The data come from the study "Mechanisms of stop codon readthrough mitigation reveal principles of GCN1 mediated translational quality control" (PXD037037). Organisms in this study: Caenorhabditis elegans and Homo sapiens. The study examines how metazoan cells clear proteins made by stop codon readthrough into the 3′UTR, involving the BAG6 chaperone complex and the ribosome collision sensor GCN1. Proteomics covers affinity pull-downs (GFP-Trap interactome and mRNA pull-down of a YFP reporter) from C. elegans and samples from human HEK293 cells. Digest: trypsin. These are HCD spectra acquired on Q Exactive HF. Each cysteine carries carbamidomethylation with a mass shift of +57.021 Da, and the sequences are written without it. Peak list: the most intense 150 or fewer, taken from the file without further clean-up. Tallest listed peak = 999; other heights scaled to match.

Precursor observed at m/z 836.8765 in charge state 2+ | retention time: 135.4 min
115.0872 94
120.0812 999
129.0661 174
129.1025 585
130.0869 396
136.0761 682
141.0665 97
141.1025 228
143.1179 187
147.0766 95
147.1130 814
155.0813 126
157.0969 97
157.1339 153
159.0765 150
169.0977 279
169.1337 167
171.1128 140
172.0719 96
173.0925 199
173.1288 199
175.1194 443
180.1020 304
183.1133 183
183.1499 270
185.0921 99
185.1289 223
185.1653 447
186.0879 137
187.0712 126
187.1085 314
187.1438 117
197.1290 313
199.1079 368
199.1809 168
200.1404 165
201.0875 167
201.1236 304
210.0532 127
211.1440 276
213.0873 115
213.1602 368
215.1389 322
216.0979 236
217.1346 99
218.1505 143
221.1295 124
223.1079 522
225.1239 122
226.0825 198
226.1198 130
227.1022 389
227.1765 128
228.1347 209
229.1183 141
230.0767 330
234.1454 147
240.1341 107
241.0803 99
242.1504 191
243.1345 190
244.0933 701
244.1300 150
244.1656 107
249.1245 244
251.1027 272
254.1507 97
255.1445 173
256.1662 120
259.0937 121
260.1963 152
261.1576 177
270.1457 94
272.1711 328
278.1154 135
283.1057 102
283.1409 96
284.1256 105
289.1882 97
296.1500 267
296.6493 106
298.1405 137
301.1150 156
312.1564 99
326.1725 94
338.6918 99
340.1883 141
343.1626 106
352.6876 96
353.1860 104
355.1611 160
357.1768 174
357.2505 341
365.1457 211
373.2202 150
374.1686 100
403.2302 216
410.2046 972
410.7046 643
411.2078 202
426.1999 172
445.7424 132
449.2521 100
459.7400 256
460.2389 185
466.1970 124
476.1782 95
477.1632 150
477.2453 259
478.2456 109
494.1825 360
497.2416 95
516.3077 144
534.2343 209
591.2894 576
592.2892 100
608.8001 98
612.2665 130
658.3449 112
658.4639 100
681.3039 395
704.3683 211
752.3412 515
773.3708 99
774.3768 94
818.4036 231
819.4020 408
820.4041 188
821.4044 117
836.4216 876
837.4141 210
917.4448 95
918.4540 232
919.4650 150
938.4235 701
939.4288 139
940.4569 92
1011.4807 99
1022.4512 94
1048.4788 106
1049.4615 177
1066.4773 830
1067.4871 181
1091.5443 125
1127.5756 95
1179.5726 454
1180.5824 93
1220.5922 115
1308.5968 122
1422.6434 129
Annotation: no ion series assigned
Proposed peptide: no reliable match